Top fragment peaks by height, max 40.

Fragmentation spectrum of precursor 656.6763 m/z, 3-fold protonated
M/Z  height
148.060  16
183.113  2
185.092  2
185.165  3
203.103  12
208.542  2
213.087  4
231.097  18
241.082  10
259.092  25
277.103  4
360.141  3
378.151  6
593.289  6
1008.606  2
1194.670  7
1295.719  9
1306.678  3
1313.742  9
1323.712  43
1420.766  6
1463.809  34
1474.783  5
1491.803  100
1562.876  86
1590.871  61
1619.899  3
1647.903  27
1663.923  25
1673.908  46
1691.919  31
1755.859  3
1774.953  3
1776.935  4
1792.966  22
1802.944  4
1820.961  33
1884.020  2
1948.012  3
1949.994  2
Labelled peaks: 148.060 is y(1), 277.103 is y(2), 378.151 is y(3), 1755.859 is y(15), 1008.606 is b(8), 1194.670 is b(10), 1323.712 is b(11), 1420.766 is b(12), 1491.803 is b(13), 1590.871 is b(14), 1691.919 is b(15), 1820.961 is b(16), 259.092 is y(2)-18, 360.141 is y(3)-18, 1306.678 is b(11)-17, 1474.783 is b(13)-17, 1673.908 is b(15)-18, 1802.944 is b(16)-18, 185.165 is a(2), 1295.719 is a(11), 1463.809 is a(13), 1562.876 is a(14), 1663.923 is a(15), 1792.966 is a(16), 203.103 is int(TE-28), 213.087 is int(TE-18), 231.097 is int(TE)
Putative IDs:
* IVQNQRIRGEEPAVTEE - 99%
Elemental formula: C82H138N26O30
Monoisotopic mass: 1967.0072 Da
Mass error: -0.1 ppm
Bond coverage: 9 of 16
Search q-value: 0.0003
Source protein: Diphthine methyl ester synthase (DPH5, Q9H2P9)
Location: 200-216
Taxon: Homo sapiens
Precursor neutral mass: 1967.007 Da

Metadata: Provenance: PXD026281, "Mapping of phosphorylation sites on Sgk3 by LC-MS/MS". Sample organism: Homo sapiens. The study maps phosphorylation sites on recombinant human Sgk3 kinase purified from two expression hosts, insect Sf9 cells and human HEK 293T cells, to check stimulation loop, turn motif and hydrophobic motif phosphorylation. Each purified protein was digested with GluC and analysed by LC-MS/MS. Conditions of this sample: strain: HEK 293T cells (expression host); material: purified recombinant Sgk3 protein; extract: GluC digest. For digestion, Glu-C was used. Instrument = Q Exactive. Charge deconvolution was applied to those fragments whose charge was readable.